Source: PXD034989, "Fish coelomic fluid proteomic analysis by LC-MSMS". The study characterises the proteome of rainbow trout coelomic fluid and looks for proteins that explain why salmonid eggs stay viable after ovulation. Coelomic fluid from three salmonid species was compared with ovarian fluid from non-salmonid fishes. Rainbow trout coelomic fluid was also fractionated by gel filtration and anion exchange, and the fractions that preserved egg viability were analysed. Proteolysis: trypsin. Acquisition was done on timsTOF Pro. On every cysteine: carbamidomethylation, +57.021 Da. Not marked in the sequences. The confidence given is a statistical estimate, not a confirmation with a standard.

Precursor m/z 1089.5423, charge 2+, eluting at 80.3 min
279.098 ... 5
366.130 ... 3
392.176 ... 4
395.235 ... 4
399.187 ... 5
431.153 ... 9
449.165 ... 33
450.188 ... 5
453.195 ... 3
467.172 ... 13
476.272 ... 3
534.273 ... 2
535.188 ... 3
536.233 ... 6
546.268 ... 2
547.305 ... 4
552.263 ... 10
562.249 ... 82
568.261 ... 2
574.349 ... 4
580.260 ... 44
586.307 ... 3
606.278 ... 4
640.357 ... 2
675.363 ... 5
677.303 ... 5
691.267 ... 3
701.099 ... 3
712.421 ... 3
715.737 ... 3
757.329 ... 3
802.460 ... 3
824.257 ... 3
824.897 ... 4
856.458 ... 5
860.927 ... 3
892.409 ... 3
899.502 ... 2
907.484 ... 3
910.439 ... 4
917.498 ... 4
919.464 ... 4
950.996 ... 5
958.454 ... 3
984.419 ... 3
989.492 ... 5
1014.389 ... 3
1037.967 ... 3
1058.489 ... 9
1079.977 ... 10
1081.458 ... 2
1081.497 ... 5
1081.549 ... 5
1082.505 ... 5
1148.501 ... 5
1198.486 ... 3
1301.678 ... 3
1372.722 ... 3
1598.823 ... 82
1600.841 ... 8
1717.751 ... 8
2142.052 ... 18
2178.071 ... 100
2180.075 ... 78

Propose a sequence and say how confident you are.
DYSTIPEAGVDIELQADTIK, very strong, 99%

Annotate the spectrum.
[(279.10, "b_2"), (366.13, "b_3"), (449.17, "b_4-H2O"), (467.17, "b_4"), (476.27, "y_4"), (547.31, "y_5"), (552.26, "a_5"), (562.25, "b_5-H2O"), (580.26, "b_5"), (675.36, "y_6"), (677.30, "b_6"), (856.46, "y_16^2"), (917.50, "y_8"), (1148.50, "b_11"), (1301.68, "y_12"), (1372.72, "y_13"), (1598.82, "y_15"), (2178.07, "prec")]

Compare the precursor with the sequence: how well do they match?
Theoretical m/z 1089.5443; mass error -1.8 ppm.

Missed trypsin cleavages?
There are none.

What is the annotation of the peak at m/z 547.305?
Ion y_5 is the peak at m/z 547.305: the last 5 residues (ADTIK), charge 1+.

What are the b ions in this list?
b2, b3, b4, b5, b6 and b11.